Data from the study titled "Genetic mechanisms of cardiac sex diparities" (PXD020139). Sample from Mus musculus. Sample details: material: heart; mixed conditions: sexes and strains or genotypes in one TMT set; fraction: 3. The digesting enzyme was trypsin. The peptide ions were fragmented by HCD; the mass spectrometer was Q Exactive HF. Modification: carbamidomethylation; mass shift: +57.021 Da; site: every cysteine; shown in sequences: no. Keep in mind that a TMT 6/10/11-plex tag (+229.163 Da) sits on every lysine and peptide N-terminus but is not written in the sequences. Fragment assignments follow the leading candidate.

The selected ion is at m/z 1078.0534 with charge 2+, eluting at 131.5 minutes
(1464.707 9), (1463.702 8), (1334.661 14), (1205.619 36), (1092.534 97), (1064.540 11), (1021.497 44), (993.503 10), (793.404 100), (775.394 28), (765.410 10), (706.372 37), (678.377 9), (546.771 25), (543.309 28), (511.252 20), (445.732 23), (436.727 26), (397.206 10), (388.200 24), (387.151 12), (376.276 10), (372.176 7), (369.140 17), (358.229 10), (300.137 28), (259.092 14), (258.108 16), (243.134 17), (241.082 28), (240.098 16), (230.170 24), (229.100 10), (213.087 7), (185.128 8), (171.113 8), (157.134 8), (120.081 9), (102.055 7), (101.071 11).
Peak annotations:
101.071,Q immonium
102.055,E immonium
157.134,int AI-CO
171.113,int VA
185.128,int AI
229.100,int PM
230.170,cleaved tag
240.098,int EQ-H2O
241.082,int EE-H2O
243.134,int IE
258.108,int EQ
259.092,int EE
300.137,int PMA
358.229,b1
369.140,int EEQ-H2O
372.176,int IEE
387.151,int EEQ
543.309,b3
678.377,a4
706.372,b4
765.410,a5
775.394,b5-H2O
793.404,b5
993.503,a7
1021.497,b7
1064.540,a8
1092.534,b8
1205.619,b9
1334.661,b10
1463.702,b11
1464.707,b11 isotope
First choice: QGQYSPMAIEEQVAVIY (very strong, 99%)
Chemical formula: C94[13C]4H152N21[15N]O30S
Monoisotopic mass: 2154.0870 Da
Mass error: +2.4 ppm
Explained intensity: 82%
Cleavages seen: 9 of 16
Source protein: ATP synthase F(1) complex subunit alpha, mitochondrial (Atp5f1a, Q03265)
Taxon: Mus musculus
Order not shown by the fragments: G2-Q3, P6-M7, Q12-Y17